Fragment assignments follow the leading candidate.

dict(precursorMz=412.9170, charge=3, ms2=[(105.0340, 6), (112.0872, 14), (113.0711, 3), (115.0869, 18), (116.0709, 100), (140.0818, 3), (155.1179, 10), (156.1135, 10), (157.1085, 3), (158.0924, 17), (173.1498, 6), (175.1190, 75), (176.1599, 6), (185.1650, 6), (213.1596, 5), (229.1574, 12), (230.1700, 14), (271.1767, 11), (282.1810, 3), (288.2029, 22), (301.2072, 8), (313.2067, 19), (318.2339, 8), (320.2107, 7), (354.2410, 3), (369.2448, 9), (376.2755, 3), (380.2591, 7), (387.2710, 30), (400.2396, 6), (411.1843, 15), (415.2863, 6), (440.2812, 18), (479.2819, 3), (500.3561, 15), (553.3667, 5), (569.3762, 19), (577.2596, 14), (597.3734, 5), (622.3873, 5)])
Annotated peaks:
* 175.1190 = y1+
* 288.2029 = y2+
* 387.2710 = y3+
* 500.3561 = y4+
* 301.2072 = b1+
* 229.1574 = b2++
* 157.1085 = y1-H2O+
* 158.0924 = y1-NH3+
* 271.1767 = y2-NH3+
* 569.3762 = y5-H3PO4+
* 440.2812 = b2-NH3+
* 553.3667 = b3-NH3+
* 320.2107 = b4-H3PO4++
* 380.2591 = precursor-H3PO4+++
* 185.1650 = int LV-CO
* 213.1596 = int LV
* 112.0872 = R-NH3 immonium
* 230.1700 = intact tag
Rank 1: (+229.16)-ARLS(+79.97)LVIR
Certainty: 99%
Mods: a TMT 6/10/11-plex tag on the N-terminus and phosphorylation on S4
Molecular formula: C49[13C]4H99N15[15N]O15P
Intensity explained: 53%
Bond coverage: 6 of 7
From protein: Myb-binding protein 1A (MYBBP1A, Q9BQG0)
Protein positions: 1300-1307
Protein's organism: Homo sapiens
Measured neutral mass: 1235.729 Da
Residues whose order the peaks leave open: L3-S4

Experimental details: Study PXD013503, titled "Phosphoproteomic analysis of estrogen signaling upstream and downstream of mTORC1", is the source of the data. Species sampled: Homo sapiens. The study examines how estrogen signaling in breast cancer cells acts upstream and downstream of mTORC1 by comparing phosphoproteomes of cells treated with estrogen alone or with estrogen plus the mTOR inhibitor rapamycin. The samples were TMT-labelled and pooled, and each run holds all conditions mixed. Experimental condition: strain: MCF-7; material: cells; mixed conditions: estrogen; estrogen plus rapamycin. Tandem mass spectra were obtained on Q Exactive.